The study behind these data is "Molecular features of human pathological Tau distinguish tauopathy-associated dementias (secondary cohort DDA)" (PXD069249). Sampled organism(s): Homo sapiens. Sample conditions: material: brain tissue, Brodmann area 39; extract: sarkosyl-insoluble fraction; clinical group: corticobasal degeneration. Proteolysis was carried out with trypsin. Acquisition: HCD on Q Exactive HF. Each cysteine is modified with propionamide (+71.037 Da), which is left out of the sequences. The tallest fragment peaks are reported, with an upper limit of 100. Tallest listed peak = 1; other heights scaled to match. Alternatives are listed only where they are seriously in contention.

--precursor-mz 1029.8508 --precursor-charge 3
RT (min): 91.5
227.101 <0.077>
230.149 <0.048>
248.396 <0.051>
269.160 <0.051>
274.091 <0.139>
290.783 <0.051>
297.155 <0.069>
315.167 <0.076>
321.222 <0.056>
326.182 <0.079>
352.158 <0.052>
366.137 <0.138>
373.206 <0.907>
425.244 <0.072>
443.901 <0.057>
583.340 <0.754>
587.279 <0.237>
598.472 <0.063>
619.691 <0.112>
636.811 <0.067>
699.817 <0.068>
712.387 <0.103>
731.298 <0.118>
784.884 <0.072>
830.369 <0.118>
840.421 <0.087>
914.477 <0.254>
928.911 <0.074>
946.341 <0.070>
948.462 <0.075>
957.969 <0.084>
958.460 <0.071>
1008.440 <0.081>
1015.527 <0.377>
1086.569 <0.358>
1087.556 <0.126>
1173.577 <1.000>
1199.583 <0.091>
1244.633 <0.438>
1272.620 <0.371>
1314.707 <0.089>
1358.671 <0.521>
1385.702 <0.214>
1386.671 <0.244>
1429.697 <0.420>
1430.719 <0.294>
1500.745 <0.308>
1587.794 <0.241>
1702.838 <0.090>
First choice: VGGTKPAGGDFGEVLNSAANASATTTEPLPEK isolated at M+1
Confidence in the match: 90%
Also possible: none
Formula: C132H212N36O49; Intensity explained: 78%; Bonds covered: 17 of 31
Ions assigned:
m/z 227.101: int EP
m/z 230.149: int TK
m/z 297.155: b4-H2O+
m/z 315.167: b4+
m/z 326.182: b8-NH3++
m/z 373.206: y3+
m/z 425.244: b5-H2O+
m/z 583.340: y5+
m/z 587.279: b13++
m/z 636.811: b14++
m/z 712.387: y6+
m/z 784.884: b17-H2O++
m/z 840.421: b10+
m/z 914.477: y8+
m/z 948.462: b21-H2O++
m/z 1015.527: y9+
m/z 1086.569: y10+
m/z 1173.577: y11+
m/z 1244.633: y12+
m/z 1272.620: b14+
m/z 1358.671: y13+
m/z 1385.702: b15+
m/z 1386.671: y28++
m/z 1429.697: y14+
m/z 1500.745: y15+
m/z 1587.794: y16+